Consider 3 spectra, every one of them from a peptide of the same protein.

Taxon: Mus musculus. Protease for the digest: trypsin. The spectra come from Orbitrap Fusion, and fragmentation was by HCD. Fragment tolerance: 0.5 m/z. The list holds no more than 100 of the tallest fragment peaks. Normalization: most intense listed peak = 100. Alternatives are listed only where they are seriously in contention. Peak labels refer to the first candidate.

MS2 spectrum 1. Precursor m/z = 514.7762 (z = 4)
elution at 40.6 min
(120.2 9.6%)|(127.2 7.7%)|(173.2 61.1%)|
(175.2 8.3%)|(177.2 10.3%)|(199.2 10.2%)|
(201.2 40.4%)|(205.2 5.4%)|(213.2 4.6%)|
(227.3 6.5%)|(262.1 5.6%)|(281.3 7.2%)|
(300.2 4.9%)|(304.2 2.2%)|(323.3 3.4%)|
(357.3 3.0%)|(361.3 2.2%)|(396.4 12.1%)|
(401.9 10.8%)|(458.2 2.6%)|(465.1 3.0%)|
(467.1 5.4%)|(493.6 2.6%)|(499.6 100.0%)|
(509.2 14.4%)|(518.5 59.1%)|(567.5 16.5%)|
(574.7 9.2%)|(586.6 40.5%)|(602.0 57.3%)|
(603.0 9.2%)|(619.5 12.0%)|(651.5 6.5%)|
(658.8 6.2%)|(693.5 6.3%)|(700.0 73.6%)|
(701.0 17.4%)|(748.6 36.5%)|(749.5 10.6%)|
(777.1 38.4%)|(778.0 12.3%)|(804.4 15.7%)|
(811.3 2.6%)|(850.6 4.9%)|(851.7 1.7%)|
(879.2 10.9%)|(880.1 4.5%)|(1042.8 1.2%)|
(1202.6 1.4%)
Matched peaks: 175.2 y1 +R; 304.2 y2 +E; 396.4 y6 2+; 1202.6 y10; 602.0 y10 2+; 401.9 y10 3+; 651.5 y11 2+ +V; 700.0 y12 2+ +P; 499.6 y13 3+ +P; 777.1 y14 2+ +G; 518.5 y14 3+; 850.6 y15 2+ +F; 879.2 y16 2+ +G; 586.6 y16 3+; 619.5 y17 3+ +V; 201.2 b2 +SL; 300.2 b3 +V; 357.3 b4 +G; 173.2 a2; 748.6 y13 2+ or b15 2+; 120.2 imm F
Top candidate: SLVGFGPPVPAKDTETRER
Assignment confidence: 99%
Could also be: nothing close

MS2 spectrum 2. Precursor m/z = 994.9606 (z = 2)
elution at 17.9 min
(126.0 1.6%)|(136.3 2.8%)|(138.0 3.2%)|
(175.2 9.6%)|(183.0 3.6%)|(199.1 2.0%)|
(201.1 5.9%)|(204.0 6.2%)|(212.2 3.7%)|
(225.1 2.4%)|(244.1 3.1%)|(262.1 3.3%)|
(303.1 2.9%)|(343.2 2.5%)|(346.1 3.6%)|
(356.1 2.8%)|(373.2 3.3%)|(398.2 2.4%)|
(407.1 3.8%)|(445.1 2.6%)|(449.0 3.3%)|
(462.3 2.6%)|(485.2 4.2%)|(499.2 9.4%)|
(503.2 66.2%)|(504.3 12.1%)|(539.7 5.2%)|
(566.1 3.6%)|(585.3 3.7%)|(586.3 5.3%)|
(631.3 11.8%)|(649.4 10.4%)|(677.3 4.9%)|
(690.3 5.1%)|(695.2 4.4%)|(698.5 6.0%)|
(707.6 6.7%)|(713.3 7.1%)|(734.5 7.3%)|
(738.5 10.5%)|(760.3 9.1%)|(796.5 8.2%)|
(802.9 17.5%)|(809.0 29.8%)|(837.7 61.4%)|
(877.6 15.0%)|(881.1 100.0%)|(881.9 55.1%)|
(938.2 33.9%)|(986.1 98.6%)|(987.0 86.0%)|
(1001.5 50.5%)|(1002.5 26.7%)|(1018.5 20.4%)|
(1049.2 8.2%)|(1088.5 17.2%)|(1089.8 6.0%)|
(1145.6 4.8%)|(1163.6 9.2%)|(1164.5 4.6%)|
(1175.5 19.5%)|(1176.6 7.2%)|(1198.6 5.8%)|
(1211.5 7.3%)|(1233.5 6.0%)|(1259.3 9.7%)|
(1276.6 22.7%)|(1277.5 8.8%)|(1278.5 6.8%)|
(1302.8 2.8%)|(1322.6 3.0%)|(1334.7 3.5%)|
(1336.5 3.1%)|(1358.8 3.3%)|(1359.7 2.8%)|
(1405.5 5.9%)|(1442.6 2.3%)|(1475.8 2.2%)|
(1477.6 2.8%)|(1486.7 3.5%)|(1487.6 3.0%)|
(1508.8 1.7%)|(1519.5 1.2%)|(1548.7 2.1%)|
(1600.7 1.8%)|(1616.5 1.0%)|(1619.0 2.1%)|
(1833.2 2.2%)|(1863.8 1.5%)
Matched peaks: 175.2 y1 +R; 262.1 y2 +S; 503.2 y5 +PSG; 631.3 y6 +K; 760.3 y7 +E; 1001.5 y10 +PGS; 1088.5 y11 +S; 1175.5 y12 +S; 1276.6 y13 +T; 1405.5 y14 +E; 809.0 y16 2+ +PN; 837.7 y17 2+ +G; 881.1 y18 2+ +S; 373.2 b4; 713.3 b7 +PNE; 1486.7 b15; 244.1 y2-H2O; 485.2 y5-H2O; 356.1 b4-NH3; 566.1 b6-H2O; 695.2 b7-H2O; 796.5 b8-H2O; 1211.5 b13-H2O; 201.1 a2; 986.1 precursor-H2O 2+; 504.3 y5 M+1; 1002.5 y10 M+1; 1176.6 y12 M+1; 1277.5 y13 M+1; 1487.6 b15 M+1
Top candidate: EVSGPNETSSPGSEKPSGSR
Assignment confidence: 99%
Could also be: nothing close

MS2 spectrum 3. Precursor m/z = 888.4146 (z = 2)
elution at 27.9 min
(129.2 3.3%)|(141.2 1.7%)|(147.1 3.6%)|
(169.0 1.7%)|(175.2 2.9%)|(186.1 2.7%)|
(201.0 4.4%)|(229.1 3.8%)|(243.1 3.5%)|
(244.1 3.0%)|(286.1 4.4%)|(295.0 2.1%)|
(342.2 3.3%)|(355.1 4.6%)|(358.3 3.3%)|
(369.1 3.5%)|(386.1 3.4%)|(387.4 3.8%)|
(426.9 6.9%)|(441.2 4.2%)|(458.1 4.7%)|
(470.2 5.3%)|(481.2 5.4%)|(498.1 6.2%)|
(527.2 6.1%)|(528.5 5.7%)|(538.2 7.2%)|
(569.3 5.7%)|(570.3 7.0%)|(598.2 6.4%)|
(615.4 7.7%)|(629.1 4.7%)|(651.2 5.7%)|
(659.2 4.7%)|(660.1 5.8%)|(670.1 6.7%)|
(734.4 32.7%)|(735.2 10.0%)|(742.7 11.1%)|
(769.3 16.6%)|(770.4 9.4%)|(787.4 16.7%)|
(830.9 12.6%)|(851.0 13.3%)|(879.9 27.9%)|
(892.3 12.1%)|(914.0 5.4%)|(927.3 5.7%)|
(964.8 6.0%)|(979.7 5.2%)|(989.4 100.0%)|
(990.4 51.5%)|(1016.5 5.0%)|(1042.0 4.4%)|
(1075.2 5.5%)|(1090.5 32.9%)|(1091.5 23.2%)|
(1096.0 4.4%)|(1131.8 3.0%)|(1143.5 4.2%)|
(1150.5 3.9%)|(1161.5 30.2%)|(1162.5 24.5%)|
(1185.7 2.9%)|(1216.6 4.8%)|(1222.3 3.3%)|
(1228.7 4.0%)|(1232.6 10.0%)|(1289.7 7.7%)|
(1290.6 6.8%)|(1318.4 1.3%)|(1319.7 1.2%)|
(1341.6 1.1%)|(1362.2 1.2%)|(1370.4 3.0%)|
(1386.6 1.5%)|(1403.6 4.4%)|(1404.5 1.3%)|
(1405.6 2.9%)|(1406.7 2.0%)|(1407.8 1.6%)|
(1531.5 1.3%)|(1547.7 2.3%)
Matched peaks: 147.1 y1 +K; 538.2 y6; 734.4 y8 +PV; 892.3 y10 +SA; 989.4 y11 +P; 1090.5 y12 +T; 1161.5 y13 +A; 1232.6 y14 +A; 1289.7 y15 +G; 1403.6 y16 +N; 1547.7 y18 +GS; 229.1 b2 +VE; 286.1 b3 +G; 1341.6 b15; 1143.5 y13-H2O; 1386.6 y16-NH3; 355.1 b4-H2O; 470.2 b5-NH3; 527.2 b6-NH3; 598.2 b7-NH3; 769.3 b9-H2O; 787.4 b9 or y9-H2O; 735.2 y8 M+1; 990.4 y11 M+1; 1091.5 y12 M+1; 1162.5 y13 M+1; 1290.6 y15 M+1; 1404.5 y16 M+1
Top candidate: VEGSNGAATPSAPVCGSGSK
Assignment confidence: 99%
Could also be: nothing close

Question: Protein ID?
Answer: SRC kinase signaling inhibitor 1 (Srcin1, Q9QWI6).

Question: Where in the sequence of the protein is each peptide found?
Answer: SLVGFGPPVPAKDTETRER (617-635), VEGSNGAATPSAPVCGSGSK (667-686), EVSGPNETSSPGSEKPSGSR (1213-1232).

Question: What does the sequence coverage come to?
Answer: 59 of 1250 residues (5%).